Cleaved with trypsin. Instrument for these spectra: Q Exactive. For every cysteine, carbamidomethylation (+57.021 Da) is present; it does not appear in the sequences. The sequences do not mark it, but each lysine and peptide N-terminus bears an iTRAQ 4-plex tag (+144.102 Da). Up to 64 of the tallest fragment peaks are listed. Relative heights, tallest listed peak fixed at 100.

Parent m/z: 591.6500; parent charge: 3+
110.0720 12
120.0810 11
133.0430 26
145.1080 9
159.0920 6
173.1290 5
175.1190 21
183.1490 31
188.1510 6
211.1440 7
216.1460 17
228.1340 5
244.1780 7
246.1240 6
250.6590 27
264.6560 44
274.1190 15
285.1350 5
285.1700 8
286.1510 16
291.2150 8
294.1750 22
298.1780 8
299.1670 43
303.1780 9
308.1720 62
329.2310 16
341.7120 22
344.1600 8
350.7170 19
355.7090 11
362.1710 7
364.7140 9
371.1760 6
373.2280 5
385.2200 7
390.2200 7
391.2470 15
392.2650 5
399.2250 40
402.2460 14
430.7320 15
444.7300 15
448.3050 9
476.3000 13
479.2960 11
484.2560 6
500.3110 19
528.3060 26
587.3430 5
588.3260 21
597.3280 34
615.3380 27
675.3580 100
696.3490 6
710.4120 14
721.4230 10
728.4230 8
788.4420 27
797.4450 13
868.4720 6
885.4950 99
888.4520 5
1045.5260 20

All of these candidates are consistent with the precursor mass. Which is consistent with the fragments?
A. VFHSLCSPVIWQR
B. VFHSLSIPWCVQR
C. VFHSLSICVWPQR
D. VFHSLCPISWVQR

Result: D, VFHSLCPISWVQR.

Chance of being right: 0.99
Fragment matches: 110.0720 = imm(H), 120.0810 = imm(F), 133.0430 = imm(C(cam)), 145.1080 = intact tag, 159.0920 = imm(W), 175.1190 = y1, 183.1490 = int(PI-CO), 211.1440 = int(PI), 228.1340 = int(VQ), 244.1780 = b1, 246.1240 = int(SW-CO), 264.6560 = b3++, 274.1190 = int(SW), 285.1350 = int(FH), 286.1510 = y2-NH3, 298.1780 = int(PIS), 299.1670 = b4-H2O++, 303.1780 = y2, 308.1720 = b4++, 355.7090 = b5-H2O++, 364.7140 = b5++, 371.1760 = int(LCP), 385.2200 = y3-NH3, 391.2470 = b2, 402.2460 = y3, 444.7300 = b6++, 484.2560 = b7-H2O++, 500.3110 = a3, 528.3060 = b3, 587.3430 = a4, 588.3260 = y4, 597.3280 = b4-H2O, 615.3380 = b4, 675.3580 = y5, 710.4120 = b5-H2O, 728.4230 = b5, 788.4420 = y6, 868.4720 = y7-NH3, 885.4950 = y7, 888.4520 = b6, 1045.5260 = y8